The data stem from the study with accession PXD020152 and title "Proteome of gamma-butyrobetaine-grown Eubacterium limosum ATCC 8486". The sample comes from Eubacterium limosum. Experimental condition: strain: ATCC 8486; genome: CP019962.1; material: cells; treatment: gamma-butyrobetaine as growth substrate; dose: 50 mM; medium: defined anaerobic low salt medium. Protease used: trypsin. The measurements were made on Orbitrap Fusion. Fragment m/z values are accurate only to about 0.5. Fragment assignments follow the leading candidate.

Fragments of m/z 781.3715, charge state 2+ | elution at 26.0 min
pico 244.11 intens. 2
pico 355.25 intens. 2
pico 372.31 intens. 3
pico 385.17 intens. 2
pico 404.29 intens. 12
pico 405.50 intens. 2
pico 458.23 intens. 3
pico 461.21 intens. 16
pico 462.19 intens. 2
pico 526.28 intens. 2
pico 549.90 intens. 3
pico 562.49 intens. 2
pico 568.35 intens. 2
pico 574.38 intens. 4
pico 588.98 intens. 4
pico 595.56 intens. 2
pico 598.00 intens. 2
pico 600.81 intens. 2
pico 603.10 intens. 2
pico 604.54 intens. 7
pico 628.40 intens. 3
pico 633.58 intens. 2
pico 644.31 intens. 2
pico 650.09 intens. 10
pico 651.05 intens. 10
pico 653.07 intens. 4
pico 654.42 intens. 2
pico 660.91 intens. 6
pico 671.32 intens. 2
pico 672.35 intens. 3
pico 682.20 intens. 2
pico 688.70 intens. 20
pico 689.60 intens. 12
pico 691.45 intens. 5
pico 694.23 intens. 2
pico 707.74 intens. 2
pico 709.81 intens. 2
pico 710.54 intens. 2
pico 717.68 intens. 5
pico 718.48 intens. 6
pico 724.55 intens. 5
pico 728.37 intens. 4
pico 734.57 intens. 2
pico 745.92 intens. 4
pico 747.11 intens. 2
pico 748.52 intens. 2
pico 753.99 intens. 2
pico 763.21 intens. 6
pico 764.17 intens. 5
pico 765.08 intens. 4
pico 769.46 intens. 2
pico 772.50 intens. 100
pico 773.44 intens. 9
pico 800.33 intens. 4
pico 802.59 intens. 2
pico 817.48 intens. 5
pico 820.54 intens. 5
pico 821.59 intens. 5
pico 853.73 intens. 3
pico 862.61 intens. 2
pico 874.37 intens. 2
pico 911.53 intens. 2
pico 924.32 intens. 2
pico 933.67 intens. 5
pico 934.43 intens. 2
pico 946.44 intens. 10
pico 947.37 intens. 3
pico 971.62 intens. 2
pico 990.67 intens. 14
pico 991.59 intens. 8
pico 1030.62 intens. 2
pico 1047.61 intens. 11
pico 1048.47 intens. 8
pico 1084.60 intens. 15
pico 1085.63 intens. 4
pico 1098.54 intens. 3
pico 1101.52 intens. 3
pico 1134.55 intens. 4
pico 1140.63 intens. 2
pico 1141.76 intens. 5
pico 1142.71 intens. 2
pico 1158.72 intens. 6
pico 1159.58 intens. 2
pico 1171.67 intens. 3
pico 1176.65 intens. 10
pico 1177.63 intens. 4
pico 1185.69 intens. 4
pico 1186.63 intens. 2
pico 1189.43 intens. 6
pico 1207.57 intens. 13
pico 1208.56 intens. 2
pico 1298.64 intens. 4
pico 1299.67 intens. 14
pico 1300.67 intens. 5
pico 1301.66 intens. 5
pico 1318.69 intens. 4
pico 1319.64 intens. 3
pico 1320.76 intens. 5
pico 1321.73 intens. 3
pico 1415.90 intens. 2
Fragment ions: 404.29 -> y3 +C(cam)PK; 461.21 -> y4 +G; 574.38 -> y5 +I; 688.70 -> y6 +N; 817.48 -> y7 +E; 946.44 -> y8 +E; 1047.61 -> y9 +T; 1207.57 -> y10 +C(cam); 1320.76 -> y11 +L; 355.25 -> b3 +QLL; 874.37 -> b7; 1101.52 -> b9 +NI; 1158.72 -> b10 +G; 1318.69 -> b11 +C(cam); 728.37 -> b6-NH3; 971.62 -> b8-NH3; 1084.60 -> b9-NH3; 1301.66 -> b11-NH3; 772.50 -> precursor-H2O++; 462.19 -> y4 isotope; 947.37 -> y8 isotope; 1048.47 -> y9 isotope; 1085.63 -> b9-NH3 isotope; 1159.58 -> b10 isotope; 1208.56 -> y10 isotope; 1319.64 -> b11 isotope; 1321.73 -> y11 isotope
Peptide: QLLC(cam)TEENIGC(cam)PK 99%
Modified residues: carbamidomethylation on C4 and carbamidomethylation on C11 | Calculated monoisotopic mass: 1560.7276 Da | Precursor error: +0.5 ppm | Cleavages seen: 10 of 12 | Order not fixed by the main ion series: Q1-L2, P12-K13